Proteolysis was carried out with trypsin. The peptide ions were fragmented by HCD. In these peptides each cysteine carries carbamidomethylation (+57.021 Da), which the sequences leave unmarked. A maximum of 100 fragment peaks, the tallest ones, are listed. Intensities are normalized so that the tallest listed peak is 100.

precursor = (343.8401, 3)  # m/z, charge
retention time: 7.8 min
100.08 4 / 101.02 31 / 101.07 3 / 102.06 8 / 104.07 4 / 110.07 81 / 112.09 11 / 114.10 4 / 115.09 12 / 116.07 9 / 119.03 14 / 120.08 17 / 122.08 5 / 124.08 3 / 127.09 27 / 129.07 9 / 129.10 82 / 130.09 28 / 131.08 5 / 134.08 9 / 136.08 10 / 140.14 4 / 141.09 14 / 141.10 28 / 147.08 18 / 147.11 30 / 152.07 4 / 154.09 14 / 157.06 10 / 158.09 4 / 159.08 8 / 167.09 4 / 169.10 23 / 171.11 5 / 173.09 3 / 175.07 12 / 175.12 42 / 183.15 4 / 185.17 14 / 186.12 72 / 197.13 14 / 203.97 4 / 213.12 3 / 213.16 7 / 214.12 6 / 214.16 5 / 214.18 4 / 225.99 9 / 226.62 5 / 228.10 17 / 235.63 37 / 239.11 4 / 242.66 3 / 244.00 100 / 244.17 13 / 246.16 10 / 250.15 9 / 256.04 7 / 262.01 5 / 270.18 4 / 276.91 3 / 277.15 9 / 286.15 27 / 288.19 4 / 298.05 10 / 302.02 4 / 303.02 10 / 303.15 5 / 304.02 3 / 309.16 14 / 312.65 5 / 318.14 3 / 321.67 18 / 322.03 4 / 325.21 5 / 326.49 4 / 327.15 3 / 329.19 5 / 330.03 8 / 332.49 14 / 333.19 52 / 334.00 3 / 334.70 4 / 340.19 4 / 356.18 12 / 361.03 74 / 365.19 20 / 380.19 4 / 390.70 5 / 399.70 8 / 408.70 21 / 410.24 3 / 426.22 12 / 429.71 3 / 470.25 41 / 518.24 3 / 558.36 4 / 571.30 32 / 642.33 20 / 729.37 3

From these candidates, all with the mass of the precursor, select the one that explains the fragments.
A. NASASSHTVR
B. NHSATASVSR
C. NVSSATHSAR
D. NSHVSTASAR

Answer C: NVSSATHSAR.

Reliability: confident
Fragment annotation:
- 110.07: imm H
- 112.09: imm R-NH3
- 158.09: y1-NH3
- 175.12: y1
- 186.12: a2
- 214.12: b2
- 226.62: y4-H2O++
- 235.63: y4++
- 246.16: y2
- 277.15: y5-H2O++
- 286.15: y5++
- 321.67: y6++
- 333.19: y3
- 356.18: y7-H2O++
- 365.19: y7++
- 399.70: y8-H2O++
- 408.70: y8++
- 470.25: y4
- 571.30: y5
- 642.33: y6
- 729.37: y7